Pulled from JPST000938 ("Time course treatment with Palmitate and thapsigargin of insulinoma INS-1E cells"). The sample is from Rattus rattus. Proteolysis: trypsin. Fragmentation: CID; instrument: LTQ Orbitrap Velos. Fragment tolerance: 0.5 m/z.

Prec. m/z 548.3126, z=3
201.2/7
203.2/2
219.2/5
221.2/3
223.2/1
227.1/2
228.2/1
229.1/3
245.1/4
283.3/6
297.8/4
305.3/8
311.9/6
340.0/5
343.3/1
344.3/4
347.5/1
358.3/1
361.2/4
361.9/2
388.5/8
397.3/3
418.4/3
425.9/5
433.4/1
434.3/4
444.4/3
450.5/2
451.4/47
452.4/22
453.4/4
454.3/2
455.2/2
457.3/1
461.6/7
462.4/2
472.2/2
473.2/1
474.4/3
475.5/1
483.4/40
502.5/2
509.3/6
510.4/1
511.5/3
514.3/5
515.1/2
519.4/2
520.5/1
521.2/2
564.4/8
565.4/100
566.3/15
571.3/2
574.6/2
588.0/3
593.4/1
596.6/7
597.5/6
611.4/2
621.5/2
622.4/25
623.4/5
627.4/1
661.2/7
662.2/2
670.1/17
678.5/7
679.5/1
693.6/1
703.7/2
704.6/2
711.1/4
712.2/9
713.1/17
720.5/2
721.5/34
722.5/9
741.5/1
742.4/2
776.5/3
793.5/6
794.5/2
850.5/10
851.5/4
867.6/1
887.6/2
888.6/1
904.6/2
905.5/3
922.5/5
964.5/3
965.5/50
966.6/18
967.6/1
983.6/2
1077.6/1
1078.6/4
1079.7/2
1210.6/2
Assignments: y1 at 451.4 | y2 at 565.4 | y2 2+ at 283.3 | y3 at 678.5 | y4 at 793.5 | y4 2+ at 397.3 | y5 at 922.5 | y6 2+ at 511.5 | b2 at 509.3 | b3 at 622.4 | b4 at 721.5 | b4 2+ at 361.2 | b5 at 850.5 | b5 2+ at 425.9 | b6 at 965.5 | b6 2+ at 483.4 | b7 at 1078.6 | y1-NH3 at 434.3 | y4-NH3 at 776.5 | y5-H2O at 904.6 | y5-NH3 at 905.5 | b2 isotope at 510.4 | y2 isotope at 566.3 | b3 isotope at 623.4 | y3 isotope at 679.5 | b4 isotope at 722.5 | y4 isotope at 794.5 | b5 isotope at 851.5 | b6 isotope at 966.6 | b7 isotope at 1079.7
Proposed sequence: [+304.2054]-M[+15.9949]GLVEDLNK[+304.2054] - confident
Bonds covered: 7 of 8
Protein: Nipped-B protein (Nipbl, A0A0G2K0J4)
Precursor neutral mass: 1641.916 Da
Residues the ladder does not order: M1-G2